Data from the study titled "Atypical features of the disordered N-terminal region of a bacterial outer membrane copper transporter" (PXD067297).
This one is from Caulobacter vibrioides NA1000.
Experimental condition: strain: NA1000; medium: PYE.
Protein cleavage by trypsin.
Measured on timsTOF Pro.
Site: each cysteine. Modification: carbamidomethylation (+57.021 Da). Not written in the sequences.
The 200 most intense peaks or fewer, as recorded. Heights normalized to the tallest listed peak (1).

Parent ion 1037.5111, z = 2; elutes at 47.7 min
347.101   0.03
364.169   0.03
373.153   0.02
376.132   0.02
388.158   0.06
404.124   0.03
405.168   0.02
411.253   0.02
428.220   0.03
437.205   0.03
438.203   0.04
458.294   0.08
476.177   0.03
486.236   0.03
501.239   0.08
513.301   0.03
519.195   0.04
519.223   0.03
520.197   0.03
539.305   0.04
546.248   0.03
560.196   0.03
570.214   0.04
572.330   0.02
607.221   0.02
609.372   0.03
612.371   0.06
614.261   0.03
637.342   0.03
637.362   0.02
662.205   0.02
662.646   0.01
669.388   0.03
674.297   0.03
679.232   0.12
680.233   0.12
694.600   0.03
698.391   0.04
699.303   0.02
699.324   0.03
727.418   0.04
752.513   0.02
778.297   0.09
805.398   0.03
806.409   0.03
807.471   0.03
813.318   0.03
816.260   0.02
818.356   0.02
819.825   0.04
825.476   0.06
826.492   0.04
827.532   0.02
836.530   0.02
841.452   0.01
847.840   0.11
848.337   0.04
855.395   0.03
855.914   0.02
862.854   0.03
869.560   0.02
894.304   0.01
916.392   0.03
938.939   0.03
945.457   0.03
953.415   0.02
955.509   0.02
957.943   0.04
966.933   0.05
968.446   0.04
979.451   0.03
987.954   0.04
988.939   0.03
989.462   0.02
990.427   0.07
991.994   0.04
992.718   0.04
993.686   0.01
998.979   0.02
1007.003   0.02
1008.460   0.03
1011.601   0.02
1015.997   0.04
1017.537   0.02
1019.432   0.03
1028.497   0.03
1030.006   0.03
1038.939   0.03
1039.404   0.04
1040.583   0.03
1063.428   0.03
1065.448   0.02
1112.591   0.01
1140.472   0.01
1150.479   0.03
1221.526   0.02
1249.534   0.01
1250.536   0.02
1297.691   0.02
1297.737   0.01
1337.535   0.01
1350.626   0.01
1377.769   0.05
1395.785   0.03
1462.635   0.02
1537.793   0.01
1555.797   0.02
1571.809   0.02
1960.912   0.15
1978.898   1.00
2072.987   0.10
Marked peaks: 519.195 -> y5, 612.371 -> b7, 662.205 -> y6-NH3, 669.388 -> b8, 679.232 -> y6, 778.297 -> y7, 807.471 -> b10-H2O, 825.476 -> b10, 1011.601 -> b12, 1028.497 -> p-H2O 2+, 1063.428 -> y10, 1150.479 -> y11, 1249.534 -> y12, 1250.536 -> y12 iso1, 1377.769 -> b16-H2O, 1395.785 -> b16, 1462.635 -> y15, 1537.793 -> b17-H2O, 1555.797 -> b17
Putative IDs:
1. VAAVSAIGGVVSDAVVCGEGQE (0.90)
Chemical formula: C86H144N24O33S
Share of listed intensity explained: 15%
Bond coverage: 8 of 21
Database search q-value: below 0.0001
Peptide ends: one end was not made by the enzyme
Order not fixed by the main ion series: V1-I7, G9-V10, D13-V15, G18-E22